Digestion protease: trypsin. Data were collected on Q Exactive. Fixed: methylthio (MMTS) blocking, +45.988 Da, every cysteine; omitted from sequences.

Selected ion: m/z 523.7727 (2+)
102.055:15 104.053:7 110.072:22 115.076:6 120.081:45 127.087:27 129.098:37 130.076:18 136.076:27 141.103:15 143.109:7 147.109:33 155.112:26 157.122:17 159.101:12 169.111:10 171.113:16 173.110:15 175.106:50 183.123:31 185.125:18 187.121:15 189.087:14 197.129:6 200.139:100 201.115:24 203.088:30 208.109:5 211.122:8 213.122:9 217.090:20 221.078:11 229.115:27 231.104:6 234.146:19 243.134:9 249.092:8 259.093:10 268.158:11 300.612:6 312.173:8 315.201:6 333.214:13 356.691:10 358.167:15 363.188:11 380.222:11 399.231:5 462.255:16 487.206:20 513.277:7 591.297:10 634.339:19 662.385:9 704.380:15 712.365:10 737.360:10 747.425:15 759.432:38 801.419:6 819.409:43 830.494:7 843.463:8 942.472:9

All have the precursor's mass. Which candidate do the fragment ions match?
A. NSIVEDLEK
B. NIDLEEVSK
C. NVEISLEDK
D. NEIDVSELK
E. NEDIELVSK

B: NIDLEEVSK. Matched b and y ions by option: 0 for A, 6 for B, 2 for C, 0 for D and 2 for E.

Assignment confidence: 99%
Fragment matches: 102.055 is imm(E) | 200.139 is a2+ | 234.146 is y2+ | 315.201 is y3-H2O+ | 333.214 is y3+ | 462.255 is y4+ | 591.297 is y5+ | 704.380 is y6+ | 819.409 is y7+